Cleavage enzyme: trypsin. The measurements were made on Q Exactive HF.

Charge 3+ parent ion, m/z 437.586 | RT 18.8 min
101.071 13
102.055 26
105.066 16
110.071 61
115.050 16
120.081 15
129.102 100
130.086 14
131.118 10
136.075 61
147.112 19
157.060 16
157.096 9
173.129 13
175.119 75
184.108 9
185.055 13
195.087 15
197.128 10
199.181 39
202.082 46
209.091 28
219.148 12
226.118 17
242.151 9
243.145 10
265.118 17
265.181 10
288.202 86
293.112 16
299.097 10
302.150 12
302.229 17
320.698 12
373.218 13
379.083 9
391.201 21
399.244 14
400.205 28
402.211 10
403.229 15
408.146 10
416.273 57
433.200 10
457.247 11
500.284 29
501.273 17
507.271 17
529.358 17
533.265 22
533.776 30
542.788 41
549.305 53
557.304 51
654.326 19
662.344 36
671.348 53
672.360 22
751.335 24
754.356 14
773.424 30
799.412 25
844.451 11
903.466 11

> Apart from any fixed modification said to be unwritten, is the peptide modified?
No.

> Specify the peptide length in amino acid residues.
It has 11 residues.

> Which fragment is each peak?
mz,ion
175.119,y(1)+
110.071,Imm-H
542.788,y(9)++
199.181,a(2)+
662.344,y(5)+
400.205,y(6)++
102.055,Imm-E
391.201,y(6)-H2O++
507.271,y(8)++

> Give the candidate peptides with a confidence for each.
IIATLHTEKER
How sure: 99%
Also possible: n/a
Probably mixed in: SNNGPDLR, charge 2, m/z 436.71; its peaks: b(2)+ 202.082, y(2)+ 288.202, y(3)+ 403.229, y(4)+ 500.284, y(5)+ 557.304, y(6)+ 671.348